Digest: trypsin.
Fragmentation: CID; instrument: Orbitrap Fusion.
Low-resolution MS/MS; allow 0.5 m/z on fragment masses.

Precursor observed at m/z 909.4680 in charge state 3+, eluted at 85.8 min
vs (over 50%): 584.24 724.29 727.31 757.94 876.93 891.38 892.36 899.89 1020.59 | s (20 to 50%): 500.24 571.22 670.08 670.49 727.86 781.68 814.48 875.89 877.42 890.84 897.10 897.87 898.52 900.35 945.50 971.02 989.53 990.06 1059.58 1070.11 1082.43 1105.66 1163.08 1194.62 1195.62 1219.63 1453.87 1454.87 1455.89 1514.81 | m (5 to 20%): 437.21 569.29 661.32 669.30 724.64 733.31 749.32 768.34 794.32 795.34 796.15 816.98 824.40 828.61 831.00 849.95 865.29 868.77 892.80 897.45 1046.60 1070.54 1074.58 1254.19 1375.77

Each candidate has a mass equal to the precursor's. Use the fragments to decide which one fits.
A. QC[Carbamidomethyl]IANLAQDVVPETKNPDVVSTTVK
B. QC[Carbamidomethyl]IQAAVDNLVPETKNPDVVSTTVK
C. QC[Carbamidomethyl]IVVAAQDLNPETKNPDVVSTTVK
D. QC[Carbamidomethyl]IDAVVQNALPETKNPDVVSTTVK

It is D, QC[Carbamidomethyl]IDAVVQNALPETKNPDVVSTTVK. Matched b and y ions: 11 for A, 9 for B, 10 for C and 15 for D.

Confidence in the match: 99%
Marked peaks:
mz,ion
571.22,b5-NH3
669.30,b6-H2O
733.31,y7
757.94,y14^2
768.34,b7-H2O
814.48,y15^2
849.95,y16^2
891.38,b16^2
897.45,b8-NH3
945.50,y9
971.02,y18^2
1020.59,y19^2
1059.58,y10
1070.11,y20^2
1105.66,y21^2
1163.08,y22^2
1194.62,b11-H2O
1219.63,y23^2
1514.81,y14